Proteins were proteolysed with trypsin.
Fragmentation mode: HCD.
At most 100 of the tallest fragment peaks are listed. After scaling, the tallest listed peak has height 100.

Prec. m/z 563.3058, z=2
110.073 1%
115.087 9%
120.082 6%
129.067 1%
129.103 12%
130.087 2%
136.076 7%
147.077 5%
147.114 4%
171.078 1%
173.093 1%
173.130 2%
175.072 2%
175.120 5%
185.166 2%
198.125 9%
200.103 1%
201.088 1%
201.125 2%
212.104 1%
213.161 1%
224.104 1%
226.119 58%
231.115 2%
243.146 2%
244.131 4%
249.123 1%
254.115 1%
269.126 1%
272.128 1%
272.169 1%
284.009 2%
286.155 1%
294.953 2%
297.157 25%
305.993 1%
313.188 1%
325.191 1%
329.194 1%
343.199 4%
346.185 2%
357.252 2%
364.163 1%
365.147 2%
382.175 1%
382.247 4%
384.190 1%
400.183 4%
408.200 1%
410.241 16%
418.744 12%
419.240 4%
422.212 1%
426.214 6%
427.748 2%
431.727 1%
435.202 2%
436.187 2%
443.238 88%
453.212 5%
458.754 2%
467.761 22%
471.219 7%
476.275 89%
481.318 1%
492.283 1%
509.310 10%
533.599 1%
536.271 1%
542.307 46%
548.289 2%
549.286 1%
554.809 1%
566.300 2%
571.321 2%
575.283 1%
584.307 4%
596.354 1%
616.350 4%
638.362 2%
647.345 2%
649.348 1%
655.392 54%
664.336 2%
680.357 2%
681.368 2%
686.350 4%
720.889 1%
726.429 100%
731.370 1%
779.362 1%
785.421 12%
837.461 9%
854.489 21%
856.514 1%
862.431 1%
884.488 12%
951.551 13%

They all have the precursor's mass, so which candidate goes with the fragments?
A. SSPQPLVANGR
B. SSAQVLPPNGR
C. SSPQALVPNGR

Selected: C, SSPQALVPNGR. Number of matched b and y ions: 10 for A, 6 for B and 15 for C.

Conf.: 0.99
Fragment annotation:
175.120 y1
346.185 y3
443.238 y4
542.307 y5
655.392 y6
726.429 y7
854.489 y8
427.748 y8^2
951.551 y9
476.275 y9^2
175.072 b2
272.128 b3
400.183 b4
471.219 b5
584.307 b6
426.214 y4-NH3
638.362 y6-NH3
837.461 y8-NH3
467.761 y9-NH3^2
254.115 b3-H2O
382.175 b4-H2O
453.212 b5-H2O
566.300 b6-H2O
147.077 a2
244.131 a3
185.166 LV-CO internal
198.125 PQ-CO internal
200.103 QA internal
212.104 PN internal
213.161 LV internal
226.119 PQ internal
269.126 PNG internal
297.157 PQA internal
313.188 QAL internal
384.190 SPQA internal
410.241 PQAL internal
509.310 PQALV internal